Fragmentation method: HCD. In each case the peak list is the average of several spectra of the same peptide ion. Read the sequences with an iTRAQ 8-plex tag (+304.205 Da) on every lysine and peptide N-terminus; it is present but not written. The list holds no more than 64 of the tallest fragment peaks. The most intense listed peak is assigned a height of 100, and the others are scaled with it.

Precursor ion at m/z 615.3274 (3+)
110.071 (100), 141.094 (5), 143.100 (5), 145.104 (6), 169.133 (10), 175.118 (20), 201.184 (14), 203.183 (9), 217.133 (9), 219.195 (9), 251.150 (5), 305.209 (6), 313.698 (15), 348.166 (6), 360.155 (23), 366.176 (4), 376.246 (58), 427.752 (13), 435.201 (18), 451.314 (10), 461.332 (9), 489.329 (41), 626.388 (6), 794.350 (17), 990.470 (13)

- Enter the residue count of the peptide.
  Residue count: 13.

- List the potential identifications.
  AIHLDPVPFDMER
Confidence: 99%
Close rivals: nothing close

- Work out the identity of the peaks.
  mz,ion
110.071,Imm-H
175.118,y1
251.150,int(IH)
305.209,whole tag
313.698,b3++
360.155,int(PFD)
366.176,int(HLD)
376.246,b1
427.752,b5++
435.201,y3
461.332,a2
489.329,b2
626.388,b3
794.350,y6
990.470,y8

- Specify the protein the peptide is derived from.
  Long chain acyl-CoA synthetase 4 (LACS4, Q9T0A0), residues 617 to 629.

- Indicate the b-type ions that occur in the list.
  b1, b2, b3 and b5.

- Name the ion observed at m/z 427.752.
  The signal at m/z 427.752 corresponds to b5++, namely the first 5 residues (AIHLD), charge 2+.